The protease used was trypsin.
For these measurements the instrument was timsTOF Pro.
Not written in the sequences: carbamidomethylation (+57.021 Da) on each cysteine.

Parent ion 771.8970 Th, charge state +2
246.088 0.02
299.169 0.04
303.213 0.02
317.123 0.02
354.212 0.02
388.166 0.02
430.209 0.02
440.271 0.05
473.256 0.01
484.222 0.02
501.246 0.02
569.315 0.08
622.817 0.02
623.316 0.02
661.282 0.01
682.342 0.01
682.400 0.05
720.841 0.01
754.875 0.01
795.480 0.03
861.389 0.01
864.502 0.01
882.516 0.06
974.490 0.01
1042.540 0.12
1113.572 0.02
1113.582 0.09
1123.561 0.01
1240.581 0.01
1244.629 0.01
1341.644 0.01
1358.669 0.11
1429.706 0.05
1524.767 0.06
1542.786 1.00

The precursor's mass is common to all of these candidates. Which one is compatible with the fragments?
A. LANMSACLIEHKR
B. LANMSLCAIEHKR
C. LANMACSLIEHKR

C.

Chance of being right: 99%
What each peak is: internal-NM (246.088) | b3 (299.169) | y2 (303.213) | internal-ANMA (388.166) | b4 (430.209) | y3 (440.271) | a5 (473.256) | b5-NH3 (484.222) | b5 (501.246) | y4 (569.315) | y10²⁺ (622.817) | y10²⁺ isotope (623.316) | b6 (661.282) | y5 (682.400) | y6 (795.480) | b8 (861.389) | y7-H2O (864.502) | y7 (882.516) | b9 (974.490) | y8 (1042.540) | y9 (1113.582) | b11 (1240.581) | y10 (1244.629) | y11-NH3 (1341.644) | y11 (1358.669) | y12 (1429.706) | prec (1542.786)